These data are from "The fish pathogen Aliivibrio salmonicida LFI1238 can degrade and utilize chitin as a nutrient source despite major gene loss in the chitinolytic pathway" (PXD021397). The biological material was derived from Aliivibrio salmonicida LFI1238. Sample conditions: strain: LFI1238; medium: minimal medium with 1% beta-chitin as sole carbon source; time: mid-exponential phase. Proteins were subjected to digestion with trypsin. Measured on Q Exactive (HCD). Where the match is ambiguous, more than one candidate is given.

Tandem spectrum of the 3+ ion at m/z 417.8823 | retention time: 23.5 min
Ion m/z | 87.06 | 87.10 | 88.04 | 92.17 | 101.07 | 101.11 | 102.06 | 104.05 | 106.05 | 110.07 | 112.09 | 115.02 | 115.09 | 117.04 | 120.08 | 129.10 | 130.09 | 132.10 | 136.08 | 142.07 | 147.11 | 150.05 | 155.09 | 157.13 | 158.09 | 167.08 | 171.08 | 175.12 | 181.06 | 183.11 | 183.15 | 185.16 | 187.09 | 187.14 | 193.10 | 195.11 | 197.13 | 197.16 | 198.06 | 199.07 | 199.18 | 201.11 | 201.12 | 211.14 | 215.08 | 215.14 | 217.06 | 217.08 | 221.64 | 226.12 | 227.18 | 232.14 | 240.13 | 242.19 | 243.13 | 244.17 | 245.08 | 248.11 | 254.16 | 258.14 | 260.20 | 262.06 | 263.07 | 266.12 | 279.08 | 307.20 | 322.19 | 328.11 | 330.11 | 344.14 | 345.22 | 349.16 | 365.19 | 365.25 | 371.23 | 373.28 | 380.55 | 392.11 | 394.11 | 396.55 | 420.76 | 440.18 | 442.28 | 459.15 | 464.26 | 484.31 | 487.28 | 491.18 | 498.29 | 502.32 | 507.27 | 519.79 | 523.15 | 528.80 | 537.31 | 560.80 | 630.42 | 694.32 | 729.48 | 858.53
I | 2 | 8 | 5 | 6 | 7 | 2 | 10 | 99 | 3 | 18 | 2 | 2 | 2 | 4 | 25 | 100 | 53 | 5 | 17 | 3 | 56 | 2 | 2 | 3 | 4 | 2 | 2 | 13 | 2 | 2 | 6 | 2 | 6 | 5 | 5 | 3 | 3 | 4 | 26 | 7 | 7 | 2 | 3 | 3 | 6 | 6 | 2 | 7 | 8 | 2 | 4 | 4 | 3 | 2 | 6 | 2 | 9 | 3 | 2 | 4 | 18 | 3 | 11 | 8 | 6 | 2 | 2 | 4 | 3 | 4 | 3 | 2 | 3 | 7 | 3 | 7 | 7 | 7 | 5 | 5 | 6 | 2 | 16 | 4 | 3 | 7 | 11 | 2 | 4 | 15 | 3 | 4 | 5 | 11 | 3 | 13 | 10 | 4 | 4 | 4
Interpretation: MM[+15.9949]DEVKELLK, 0.95
Mods: oxidation on M2
Molecular formula: C53H94N12O18S2
Monoisotopic mass: 1250.6250 Da
Bonds covered: 9 of 9
Species: Aliivibrio salmonicida
Order not shown by the fragments: none
Matched peaks: y1-H2O (129.10) | immonium M (104.05) | y1 (147.11) | y1-NH3 (130.09) | y2 (260.20) | y4 (502.32) | y9²⁺ (560.80) | y9-CH4SO²⁺ (528.80) | y8²⁺ (487.28) | y5 (630.42) | immonium E (102.06) | y4-H2O (484.31) | int(M[+15.9949]DE) (392.11) | y6²⁺ (365.25) | y3 (373.28) | b2-CH4SO (215.08) | b2 (279.08) | y7-H2O²⁺ (420.76) | b3 (394.11) | y3²⁺ (187.14) | immonium D (88.04) | b4 (523.15) | prec-CH4SO³⁺ (396.55) | int(DEV) (344.14) | y7 (858.53) | y6 (729.48) | b4-CH4SO (459.15) | b3-CH4SO (330.11) | int(KEL) (371.23) | immonium K (101.11) | y5-NH3²⁺ (307.20) | y2-H2O (242.19) | b7²⁺ (440.18) | int(M[+15.9949]DEV) (491.18)